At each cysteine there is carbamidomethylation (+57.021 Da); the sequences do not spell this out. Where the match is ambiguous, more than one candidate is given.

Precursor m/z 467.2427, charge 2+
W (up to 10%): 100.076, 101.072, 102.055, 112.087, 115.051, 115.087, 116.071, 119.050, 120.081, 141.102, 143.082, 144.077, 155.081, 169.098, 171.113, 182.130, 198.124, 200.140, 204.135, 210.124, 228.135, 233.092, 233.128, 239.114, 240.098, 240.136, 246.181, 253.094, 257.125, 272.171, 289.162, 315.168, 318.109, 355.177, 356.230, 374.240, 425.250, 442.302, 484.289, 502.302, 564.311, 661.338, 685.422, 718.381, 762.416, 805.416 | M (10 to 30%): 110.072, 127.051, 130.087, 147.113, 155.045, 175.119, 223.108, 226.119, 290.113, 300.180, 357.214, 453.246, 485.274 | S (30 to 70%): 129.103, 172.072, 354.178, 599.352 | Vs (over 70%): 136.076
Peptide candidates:
1) GNYPQQVK (99%)
Modified residues: none
Elemental formula: C41H64N12O13
Calculated monoisotopic mass: 932.4716 Da
Mass error: -0.8 ppm
Share of listed intensity explained: 67%
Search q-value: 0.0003
Protein: Allantoicase (alc-1, P18407)
Protein's organism: Neurospora crassa
Order not shown by the fragments: G1-N2
Peak assignments: 147.11 is y1, 246.18 is y2, 374.24 is y3, 502.30 is y4, 599.35 is y5, 300.18 is y5++, 762.42 is y6, 172.07 is b2, 129.10 is y1-H2O, 130.09 is y1-NH3, 356.23 is y3-H2O, 357.21 is y3-NH3, 484.29 is y4-H2O, 485.27 is y4-NH3, 155.05 is b2-NH3, 318.11 is b3-NH3, 144.08 is a2, 198.12 is int PQ-CO, 200.14 is int QV-CO, 226.12 is int PQ, 228.14 is int QV, 257.13 is int QQ, 354.18 is int PQQ, 453.25 is int PQQV, 101.07 is imm Q, 136.08 is imm Y

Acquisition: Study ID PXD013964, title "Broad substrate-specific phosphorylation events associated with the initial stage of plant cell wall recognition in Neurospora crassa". Source organism: Neurospora crassa. The sample: strain: FGSC 2489; genotype: wild type; medium: Vogel's salts, pre-grown on 2% sucrose; treatment: D-galacturonic acid + L-rhamnose; dose: 1 mM each; time: 2 minute. Protease used: trypsin. Data were collected on Q Exactive.